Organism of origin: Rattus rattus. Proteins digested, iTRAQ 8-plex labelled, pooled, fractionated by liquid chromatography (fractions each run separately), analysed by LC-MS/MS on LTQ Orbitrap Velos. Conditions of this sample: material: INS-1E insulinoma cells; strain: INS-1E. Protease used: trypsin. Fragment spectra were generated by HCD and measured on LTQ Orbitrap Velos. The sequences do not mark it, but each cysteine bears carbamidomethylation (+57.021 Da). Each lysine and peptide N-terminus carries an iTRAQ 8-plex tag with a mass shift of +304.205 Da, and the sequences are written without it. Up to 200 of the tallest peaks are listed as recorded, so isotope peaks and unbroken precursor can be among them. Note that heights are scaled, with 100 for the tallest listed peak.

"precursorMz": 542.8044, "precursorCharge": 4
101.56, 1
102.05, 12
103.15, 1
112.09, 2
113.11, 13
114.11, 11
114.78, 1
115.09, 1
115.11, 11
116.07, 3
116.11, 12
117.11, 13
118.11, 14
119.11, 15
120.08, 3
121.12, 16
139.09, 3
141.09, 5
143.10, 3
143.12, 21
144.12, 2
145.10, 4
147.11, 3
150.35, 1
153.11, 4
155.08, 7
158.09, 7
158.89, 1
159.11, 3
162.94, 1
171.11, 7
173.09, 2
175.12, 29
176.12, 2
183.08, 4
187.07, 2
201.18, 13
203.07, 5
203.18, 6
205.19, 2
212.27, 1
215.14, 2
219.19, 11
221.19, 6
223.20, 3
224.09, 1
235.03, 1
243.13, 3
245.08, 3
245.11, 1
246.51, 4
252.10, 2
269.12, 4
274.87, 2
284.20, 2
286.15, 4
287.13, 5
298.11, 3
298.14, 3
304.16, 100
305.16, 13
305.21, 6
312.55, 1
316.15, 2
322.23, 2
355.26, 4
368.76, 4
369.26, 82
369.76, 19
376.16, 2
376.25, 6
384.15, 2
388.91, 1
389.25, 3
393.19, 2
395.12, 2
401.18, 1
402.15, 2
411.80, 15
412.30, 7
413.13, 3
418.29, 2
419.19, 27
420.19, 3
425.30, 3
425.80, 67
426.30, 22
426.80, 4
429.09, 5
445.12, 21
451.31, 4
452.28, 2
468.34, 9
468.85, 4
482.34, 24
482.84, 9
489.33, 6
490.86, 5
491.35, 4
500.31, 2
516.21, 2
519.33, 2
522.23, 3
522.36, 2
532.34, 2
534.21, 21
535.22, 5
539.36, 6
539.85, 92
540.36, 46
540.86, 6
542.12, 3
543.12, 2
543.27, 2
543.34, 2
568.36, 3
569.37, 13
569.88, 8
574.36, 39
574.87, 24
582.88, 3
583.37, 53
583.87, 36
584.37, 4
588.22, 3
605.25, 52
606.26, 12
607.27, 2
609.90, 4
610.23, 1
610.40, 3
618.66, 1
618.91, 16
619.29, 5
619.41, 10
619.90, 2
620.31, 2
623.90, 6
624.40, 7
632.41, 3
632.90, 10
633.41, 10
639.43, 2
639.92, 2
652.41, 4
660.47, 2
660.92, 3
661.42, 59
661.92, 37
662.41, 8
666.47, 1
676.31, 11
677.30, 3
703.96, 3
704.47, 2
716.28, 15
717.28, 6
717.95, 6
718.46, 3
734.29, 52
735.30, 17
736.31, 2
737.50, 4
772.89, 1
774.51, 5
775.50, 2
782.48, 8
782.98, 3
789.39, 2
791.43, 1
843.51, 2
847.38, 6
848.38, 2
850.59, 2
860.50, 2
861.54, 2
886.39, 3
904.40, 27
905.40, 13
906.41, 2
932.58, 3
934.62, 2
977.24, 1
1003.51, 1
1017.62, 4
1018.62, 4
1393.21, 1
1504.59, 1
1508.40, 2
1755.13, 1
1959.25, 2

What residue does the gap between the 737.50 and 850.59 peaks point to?
The step is 113.09; leucine or isoleucine (L/I) has residue mass 113.08 and matches it.

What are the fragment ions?
Imm-E 102.05 | Imm-R-NH3 112.09 | tag reporter 113.11 | tag reporter 114.11 | tag reporter 115.11 | tag reporter 116.11 | tag reporter 117.11 | tag reporter 118.11 | tag reporter 119.11 | tag reporter 121.12 | int. GI-CO 143.12 | int. GI-CO M+1 144.12 | y1-NH3 158.09 | int. GI 171.11 | y1 175.12 | y1 M+1 176.12 | int. AD 187.07 | int. DS 203.07 | int. IE-CO 215.14 | int. IE 243.13 | int. DE 245.08 | y2-H2O 286.15 | y2-NH3 287.13 | int. LDS-H2O 298.14 | y2 304.16 | y2 M+1 305.16 | tag ion 305.21 | int. LDS 316.15 | b1²⁺ 369.26 | b1²⁺ M+1 369.76 | y3-H2O 401.18 | y3-NH3 402.15 | y3 419.19 | y3 M+1 420.19 | b2²⁺ 425.80 | b2²⁺ M+1 426.30 | b2²⁺ M+2 426.80 | b3²⁺ 482.34 | b3²⁺ M+1 482.84 | y4-H2O 516.21 | y4 534.21 | y4 M+1 535.22 | b4²⁺ 539.85 | b4²⁺ M+1 540.36 | b4²⁺ M+2 540.86 | b5-H2O²⁺ 574.36 | b5-H2O²⁺ M+1 574.87 | b5²⁺ 583.37 | b5²⁺ M+1 583.87 | b5²⁺ M+2 584.37 | y5-NH3 588.22 | y5 605.25 | y5 M+1 606.26 | y5 M+2 607.27 | b6-H2O²⁺ 623.90 | b6-NH3²⁺ 624.40 | b6²⁺ 632.90 | b6²⁺ M+1 633.41 | b7-H2O²⁺ 652.41 | b7²⁺ 661.42 | b7²⁺ M+1 661.92 | b7²⁺ M+2 662.41 | y6-H2O 716.28 | y6-H2O M+1 717.28 | b8²⁺ 717.95 | b8²⁺ M+1 718.46 | y6 734.29 | y6 M+1 735.30 | y6 M+2 736.31 | b1 737.50 | b9²⁺ 782.48 | b9²⁺ M+1 782.98 | y7 847.38 | y7 M+1 848.38 | b2 850.59 | y8-H2O 886.39 | y8 904.40 | y8 M+1 905.40 | y8 M+2 906.41

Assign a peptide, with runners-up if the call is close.
1) KILDSVGIEADDER - 0.99

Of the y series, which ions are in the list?
y1, y2, y3, y4, y5, y6, y7 and y8.

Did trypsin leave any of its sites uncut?
missed=1; after K1.